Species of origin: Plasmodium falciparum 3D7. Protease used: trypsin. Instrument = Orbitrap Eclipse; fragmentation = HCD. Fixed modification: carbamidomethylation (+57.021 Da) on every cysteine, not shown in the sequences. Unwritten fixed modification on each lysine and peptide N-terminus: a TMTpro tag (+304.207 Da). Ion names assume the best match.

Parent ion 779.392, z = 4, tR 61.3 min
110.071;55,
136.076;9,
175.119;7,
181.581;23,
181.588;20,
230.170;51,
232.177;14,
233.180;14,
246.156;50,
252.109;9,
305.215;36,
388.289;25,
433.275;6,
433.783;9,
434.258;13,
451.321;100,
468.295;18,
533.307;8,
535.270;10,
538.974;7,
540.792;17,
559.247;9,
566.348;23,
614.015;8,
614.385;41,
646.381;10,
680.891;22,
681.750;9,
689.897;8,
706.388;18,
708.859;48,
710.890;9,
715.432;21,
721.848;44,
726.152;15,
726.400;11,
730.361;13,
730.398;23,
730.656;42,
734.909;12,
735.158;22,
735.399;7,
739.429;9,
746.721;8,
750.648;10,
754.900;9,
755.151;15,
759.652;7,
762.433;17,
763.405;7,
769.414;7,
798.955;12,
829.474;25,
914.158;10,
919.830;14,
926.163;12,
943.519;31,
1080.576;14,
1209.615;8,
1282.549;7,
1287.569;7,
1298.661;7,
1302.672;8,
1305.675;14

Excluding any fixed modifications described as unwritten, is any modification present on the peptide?
Yes, the following: phosphorylation on S3 and phosphorylation on S7.

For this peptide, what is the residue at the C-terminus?
Lysine (K)

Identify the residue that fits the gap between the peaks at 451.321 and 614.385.
The peaks are 163.064 apart, matching tyrosine (Y) with residue mass 163.063.

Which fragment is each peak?
451.32: y_1; 614.39: y_2; 715.43: y_3; 829.47: y_4; 943.52: y_5; 1080.58: y_6; 540.79: y_6 2+; 1209.62: y_7; 434.26: b_1; 433.78: b_2 2+; 1305.68: y_8-NH3; 468.30: b_3-H3PO4 2+; 646.38: b_6-H3PO4 2+; 754.90: p-H3PO4 4+; 110.07: immonium H; 136.08: immonium Y; 305.22: intact tag; 755.15: p-H3PO4 4+ 13C

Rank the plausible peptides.
1) EKS(+79.97)IENS(+79.97)VHLEHNNTYK	very high, 99%